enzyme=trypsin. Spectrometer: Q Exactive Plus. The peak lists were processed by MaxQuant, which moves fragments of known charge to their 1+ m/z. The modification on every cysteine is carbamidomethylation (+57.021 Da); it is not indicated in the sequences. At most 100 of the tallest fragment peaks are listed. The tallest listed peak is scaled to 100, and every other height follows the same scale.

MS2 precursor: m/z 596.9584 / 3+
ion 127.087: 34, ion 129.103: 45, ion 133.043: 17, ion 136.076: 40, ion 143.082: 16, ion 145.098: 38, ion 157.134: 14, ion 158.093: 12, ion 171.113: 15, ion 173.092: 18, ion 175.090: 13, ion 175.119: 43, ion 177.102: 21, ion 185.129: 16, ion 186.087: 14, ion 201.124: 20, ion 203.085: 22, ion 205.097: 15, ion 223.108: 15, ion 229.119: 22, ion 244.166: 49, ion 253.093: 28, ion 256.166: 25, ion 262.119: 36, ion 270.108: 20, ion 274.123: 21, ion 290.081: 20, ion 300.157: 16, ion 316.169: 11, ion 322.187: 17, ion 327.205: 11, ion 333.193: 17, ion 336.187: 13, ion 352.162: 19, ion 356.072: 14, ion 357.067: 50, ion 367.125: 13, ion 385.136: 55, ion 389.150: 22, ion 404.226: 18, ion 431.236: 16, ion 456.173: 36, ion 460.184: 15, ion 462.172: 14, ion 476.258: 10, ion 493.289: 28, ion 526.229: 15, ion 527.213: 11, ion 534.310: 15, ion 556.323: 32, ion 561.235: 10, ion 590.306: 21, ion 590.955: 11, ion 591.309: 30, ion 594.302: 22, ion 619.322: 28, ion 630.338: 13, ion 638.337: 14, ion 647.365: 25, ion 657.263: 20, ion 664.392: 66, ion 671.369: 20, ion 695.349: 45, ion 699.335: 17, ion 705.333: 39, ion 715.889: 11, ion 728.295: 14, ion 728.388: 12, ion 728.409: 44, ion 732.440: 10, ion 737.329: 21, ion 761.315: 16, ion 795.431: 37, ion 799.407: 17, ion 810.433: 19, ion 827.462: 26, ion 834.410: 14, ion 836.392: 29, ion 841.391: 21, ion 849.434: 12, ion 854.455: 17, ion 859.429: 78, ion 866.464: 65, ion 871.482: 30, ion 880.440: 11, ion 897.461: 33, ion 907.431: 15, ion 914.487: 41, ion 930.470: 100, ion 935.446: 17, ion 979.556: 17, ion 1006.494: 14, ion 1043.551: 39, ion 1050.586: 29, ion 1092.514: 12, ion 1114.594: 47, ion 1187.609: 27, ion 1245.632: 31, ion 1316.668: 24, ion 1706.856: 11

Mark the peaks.
175.119 -> y1 | 534.310 -> y4 | 671.369 -> y5 | 336.187 -> y5^2+ | 728.388 -> y6 | 1043.551 -> y9 | 1114.594 -> y10 | 1245.632 -> y11 | 1316.668 -> y12 | 186.087 -> b2 | 664.392 -> y6-CH4SO | 795.431 -> y7-CH4SO | 866.464 -> y8-CH4SO | 979.556 -> y9-CH4SO | 1050.586 -> y10-CH4SO | 270.108 -> b3-NH3 | 385.136 -> b4-NH3 | 456.173 -> b5-NH3 | 526.229 -> b6-H2O | 527.213 -> b6-NH3 | 657.263 -> b7-H2O | 841.391 -> b9-H2O | 158.093 -> a2 | 590.955 -> p-H2O^3+ | 256.166 -> ALA internal | 274.123 -> AAM internal | 316.169 -> MAL internal | 389.150 -> DAAM internal

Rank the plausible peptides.
QGTDAAMALAMGHVM(+15.99)LR (near certain, 99%)

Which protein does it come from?
nitrate reductase (quinone) (HWQ14_14855, A0A7H8UGL1), residues 300 to 316.

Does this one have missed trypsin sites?
No missed cleavages.

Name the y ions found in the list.
y1, y4, y5, y6, y9, y10, y11 and y12.

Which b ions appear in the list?
b2.